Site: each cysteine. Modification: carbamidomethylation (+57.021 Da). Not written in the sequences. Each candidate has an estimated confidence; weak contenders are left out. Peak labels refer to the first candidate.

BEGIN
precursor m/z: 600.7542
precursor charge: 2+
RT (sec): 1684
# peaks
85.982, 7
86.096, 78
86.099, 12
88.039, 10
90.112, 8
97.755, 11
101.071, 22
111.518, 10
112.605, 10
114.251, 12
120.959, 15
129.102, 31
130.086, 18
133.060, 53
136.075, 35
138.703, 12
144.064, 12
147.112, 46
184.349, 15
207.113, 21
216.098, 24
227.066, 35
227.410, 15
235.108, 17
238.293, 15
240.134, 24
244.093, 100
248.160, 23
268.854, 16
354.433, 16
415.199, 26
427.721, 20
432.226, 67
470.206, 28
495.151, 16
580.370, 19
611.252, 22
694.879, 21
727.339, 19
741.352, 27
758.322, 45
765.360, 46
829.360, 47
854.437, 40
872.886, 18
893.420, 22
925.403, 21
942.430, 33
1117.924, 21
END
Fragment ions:
147.112: y1
611.252: y5
758.322: y6
829.360: y7
244.093: b2
129.102: y1-H2O
130.086: y1-NH3
432.226: y4-CH4SO
765.360: y7-CH4SO
893.420: y8-CH4SO
470.206: y8-H2O 2+
227.066: b2-NH3
88.039: a1
216.098: a2
101.071: Q immonium
First choice: DQQAFDAM[Oxidation]MK
Match confidence: weak, 55%
Other contenders: DQQAFDAMM[Oxidation]K - weak, 40%
Neutral mass: 1199.494 Da

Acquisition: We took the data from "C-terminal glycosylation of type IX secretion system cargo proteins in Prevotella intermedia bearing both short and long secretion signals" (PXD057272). organism=Prevotella intermedia ATCC 25611 = DSM 20706. Conditions of this sample: strain: ATCC 25611; medium: brain-heart infusion and tryptic soy broth with hemin, vitamin K and cysteine; time: 24 h growth. The sample was digested using trypsin. The experiment used Orbitrap Fusion Lumos as its mass spectrometer.